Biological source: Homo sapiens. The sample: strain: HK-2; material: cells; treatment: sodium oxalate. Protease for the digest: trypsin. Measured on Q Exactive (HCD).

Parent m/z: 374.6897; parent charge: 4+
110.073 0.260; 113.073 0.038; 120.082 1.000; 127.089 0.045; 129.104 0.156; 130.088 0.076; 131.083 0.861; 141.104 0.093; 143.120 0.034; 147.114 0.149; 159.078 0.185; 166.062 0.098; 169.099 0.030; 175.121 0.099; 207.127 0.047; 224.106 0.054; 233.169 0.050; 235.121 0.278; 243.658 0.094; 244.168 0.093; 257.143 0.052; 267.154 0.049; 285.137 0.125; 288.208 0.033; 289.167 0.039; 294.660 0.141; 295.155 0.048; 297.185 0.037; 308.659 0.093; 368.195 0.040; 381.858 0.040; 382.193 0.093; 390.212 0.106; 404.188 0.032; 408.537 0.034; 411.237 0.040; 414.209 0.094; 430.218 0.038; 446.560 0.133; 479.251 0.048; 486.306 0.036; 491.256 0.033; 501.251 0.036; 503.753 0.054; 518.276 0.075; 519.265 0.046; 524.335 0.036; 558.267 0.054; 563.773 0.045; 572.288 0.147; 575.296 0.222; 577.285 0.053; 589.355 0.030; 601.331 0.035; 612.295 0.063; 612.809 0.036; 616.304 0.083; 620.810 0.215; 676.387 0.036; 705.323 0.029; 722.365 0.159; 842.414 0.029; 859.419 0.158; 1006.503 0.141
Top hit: SAPPHFHFGQTNR
Estimated probability: 0.99
Calculated mass: 1494.7116 Da
Mass error: +12.0 ppm
Share of listed intensity explained: 73%
Cleavages seen: 11 of 12
Observed mass: 1494.730 Da
Peptide ends: one end was not made by the enzyme
Stretches of unproven order: S1-A2
Assignments: 110.07 imm H; 120.08 imm F; 131.08 a2; 141.10 internal-AP-CO; 159.08 b2; 169.10 internal-AP; 175.12 y1; 207.13 internal-PH-CO; 235.12 internal-PH; 257.14 internal-HF-CO; 285.14 internal-HF; 289.17 y2; 381.86 y9 3+; 382.19 internal-PHF; 390.21 y3; 414.21 y10 3+; 430.22 y7 2+; 446.56 y11 3+; 501.25 y4-NH3; 503.75 y8 2+; 518.28 y4; 558.27 y5-NH3; 563.77 y9-NH3 2+; 572.29 y9 2+; 575.30 y5; 612.30 y10-NH3 2+; 616.30 internal-PPHFH; 620.81 y10 2+; 722.37 y6; 859.42 y7; 1006.50 y8